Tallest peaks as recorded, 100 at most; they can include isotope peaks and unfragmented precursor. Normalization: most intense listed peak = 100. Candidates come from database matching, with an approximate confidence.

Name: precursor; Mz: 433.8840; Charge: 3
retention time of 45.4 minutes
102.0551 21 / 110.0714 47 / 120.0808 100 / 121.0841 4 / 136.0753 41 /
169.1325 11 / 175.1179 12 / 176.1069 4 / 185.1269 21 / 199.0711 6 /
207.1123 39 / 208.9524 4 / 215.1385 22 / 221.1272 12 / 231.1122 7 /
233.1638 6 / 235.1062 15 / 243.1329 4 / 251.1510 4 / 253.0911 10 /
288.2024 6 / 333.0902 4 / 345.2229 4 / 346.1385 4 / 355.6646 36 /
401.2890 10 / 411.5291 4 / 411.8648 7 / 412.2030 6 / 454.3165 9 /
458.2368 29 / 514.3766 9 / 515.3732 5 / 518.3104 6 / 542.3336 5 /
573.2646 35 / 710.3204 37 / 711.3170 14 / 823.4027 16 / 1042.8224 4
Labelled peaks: 185.1269 -> y1 +R(+10); 458.2368 -> y3 +SW; 573.2646 -> y4 +D; 710.3204 -> y5 +H; 355.6646 -> y5++; 823.4027 -> y6 +L; 243.1329 -> b2 +LE; 215.1385 -> a2; 207.1123 -> int(SF-CO); 235.1062 -> int(SF); 251.1510 -> int(LH); 253.0911 -> int(HD); 102.0551 -> imm. E; 110.0714 -> imm. H; 120.0808 -> imm. F; 121.0841 -> imm. F iso1
Proposed peptide: LESFLHDSWR(+10) (prob. 99%)
PTMs: a heavy SILAC label on R10 | Error: +1.4 ppm | Matched intensity: 69% | Protein match: Ribosomal protein uL30-like (RPL7L1, Q6DKI1) | Location: 61-70 | Organism: Homo sapiens

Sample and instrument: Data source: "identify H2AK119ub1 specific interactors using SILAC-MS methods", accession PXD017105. Species sampled: Homo sapiens. Conditions of this sample: strain: HEK293T; material: nuclear extract pull-down; extract: mononucleosome pull-down, in-gel digest; bait: H2AK119ub1 mononucleosome and unmodified H2A mononucleosome mixed. For digestion, trypsin was used. MS2 spectra: HCD, acquired on Q Exactive.